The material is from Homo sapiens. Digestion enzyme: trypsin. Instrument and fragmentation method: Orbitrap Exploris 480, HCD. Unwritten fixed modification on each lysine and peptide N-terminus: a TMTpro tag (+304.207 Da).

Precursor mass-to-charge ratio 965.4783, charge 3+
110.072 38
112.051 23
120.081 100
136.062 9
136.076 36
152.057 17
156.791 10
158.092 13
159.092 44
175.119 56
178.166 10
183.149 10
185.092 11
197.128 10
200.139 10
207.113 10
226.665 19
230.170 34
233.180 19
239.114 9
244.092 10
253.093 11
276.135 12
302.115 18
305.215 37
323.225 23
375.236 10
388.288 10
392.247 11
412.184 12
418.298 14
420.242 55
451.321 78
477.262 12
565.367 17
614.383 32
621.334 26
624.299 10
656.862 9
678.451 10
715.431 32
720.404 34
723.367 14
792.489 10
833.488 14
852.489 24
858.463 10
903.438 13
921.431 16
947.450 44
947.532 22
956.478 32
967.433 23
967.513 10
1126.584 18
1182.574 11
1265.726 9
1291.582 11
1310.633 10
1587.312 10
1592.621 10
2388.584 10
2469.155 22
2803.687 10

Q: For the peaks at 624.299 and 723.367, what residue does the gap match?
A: The match is valine (V): gap 99.068, residue mass 99.068.

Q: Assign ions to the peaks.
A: {"imm(F)": 120.08, "y_1": 451.32, "b_1": 420.24, "imm(W)": 159.09, "imm(H)": 110.07, "tag ion": 305.22, "imm(Y)": 136.08, "y_2": 614.38, "y_3": 715.43, "y_4": 852.49, "b_6": 967.43, "b_4": 723.37, "b_6-CH4SO": 903.44, "b_2": 477.26, "b_9-CH4SO": 1291.58, "a_1": 392.25, "y_5": 967.51, "b_3": 624.30}

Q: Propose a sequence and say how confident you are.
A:
1) N[+0.9840]GM[+15.9949]VEDWDSFQAILDHTYK (confidence 0.99)